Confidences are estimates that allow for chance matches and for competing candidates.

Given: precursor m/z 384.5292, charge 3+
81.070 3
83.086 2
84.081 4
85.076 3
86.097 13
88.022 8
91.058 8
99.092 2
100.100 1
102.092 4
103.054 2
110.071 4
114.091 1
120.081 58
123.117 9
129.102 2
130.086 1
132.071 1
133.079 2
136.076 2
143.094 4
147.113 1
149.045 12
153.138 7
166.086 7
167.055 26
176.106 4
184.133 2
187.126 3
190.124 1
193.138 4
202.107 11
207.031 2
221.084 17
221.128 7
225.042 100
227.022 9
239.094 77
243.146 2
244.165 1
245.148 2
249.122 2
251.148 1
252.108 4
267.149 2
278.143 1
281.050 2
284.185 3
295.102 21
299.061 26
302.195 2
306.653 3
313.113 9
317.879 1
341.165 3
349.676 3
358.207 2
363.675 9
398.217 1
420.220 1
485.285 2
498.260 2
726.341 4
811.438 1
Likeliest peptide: GRFHGGNLFF (98%)
Formula: C55H74N16O12; Monoisotopic mass: 1150.5672 Da; Intensity explained: 19%; Bond coverage: 6 of 9; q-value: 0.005; Organism: Homo sapiens; Neutral mass: 1150.566 Da; Stretches of unproven order: G1-H4
Peak labels:
86.097 immonium L/I
110.071 immonium H
120.081 immonium F
166.086 y1+
278.143 b5++
306.653 b6++
363.675 b7++
420.220 b8++
498.260 b4+
726.341 b7+

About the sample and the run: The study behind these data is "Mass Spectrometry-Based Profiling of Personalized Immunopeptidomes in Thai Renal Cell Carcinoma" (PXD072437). The sample originates from Homo sapiens. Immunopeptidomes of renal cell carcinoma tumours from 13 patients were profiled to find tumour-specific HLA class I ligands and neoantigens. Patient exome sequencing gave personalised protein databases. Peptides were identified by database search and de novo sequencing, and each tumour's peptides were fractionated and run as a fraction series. The sample: material: kidney tumour tissue; clinical group: renal cell carcinoma; extract: HLA class I immunopeptides (W6/32 immunoprecipitation); fraction: 6. Prep note: protease digestion skipped. The measurements were made on Q Exactive HF.